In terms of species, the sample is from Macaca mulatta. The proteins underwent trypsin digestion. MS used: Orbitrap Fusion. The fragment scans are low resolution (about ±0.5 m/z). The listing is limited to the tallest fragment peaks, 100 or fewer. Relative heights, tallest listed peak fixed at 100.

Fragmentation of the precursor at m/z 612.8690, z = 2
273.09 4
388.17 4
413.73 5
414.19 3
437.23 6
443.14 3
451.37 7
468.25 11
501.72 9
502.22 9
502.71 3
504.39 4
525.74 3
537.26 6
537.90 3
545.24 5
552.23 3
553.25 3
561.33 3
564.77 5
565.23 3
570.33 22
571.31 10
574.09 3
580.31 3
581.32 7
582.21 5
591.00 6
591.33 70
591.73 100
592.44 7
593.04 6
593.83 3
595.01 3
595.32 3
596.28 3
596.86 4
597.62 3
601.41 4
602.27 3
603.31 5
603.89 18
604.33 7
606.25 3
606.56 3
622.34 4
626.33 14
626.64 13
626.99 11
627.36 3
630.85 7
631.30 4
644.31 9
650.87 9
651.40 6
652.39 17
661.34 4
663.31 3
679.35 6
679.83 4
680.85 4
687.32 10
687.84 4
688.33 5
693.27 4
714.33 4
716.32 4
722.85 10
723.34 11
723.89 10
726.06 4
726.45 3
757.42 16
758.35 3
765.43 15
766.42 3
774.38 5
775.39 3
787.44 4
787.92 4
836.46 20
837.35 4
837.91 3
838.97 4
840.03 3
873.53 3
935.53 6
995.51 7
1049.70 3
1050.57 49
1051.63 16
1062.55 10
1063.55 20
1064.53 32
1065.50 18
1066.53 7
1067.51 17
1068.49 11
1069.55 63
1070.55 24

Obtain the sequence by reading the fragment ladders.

The precursor ion (m/z 612.8690, charge 2+) has a neutral mass of 1223.723 Da.

The b series goes from the N-terminus, and its starting value is a proton (1.007):
b1 468.25: +467.24 = Y with the terminal +304.21
b2 581.32: +113.07 = L/I
b3 652.39: +71.07 = A
b4 765.43: +113.04 = L/I
b5 836.46: +71.03 = A
b6 935.53: +99.07 = V
b7 1050.57: +115.04 = D
MH+ - H2O - last b ion: 156.15 = R

The matched peptide is [+304.2071]-YLALAVDR, calculated mass 1223.720 Da. The ladders do not distinguish L from I.

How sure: 0.99
Fragment ions:
- 273.09: y2-NH3
- 468.25: b1
- 553.25: a2
- 581.32: b2
- 603.89: parent-H2O^2
- 626.33: y6-H2O
- 644.31: y6
- 652.39: b3
- 757.42: y7
- 758.35: y7 iso1
- 765.43: b4
- 766.42: b4 iso1
- 836.46: b5
- 837.35: b5 iso1
- 935.53: b6
- 1050.57: b7
- 1051.63: b7 iso1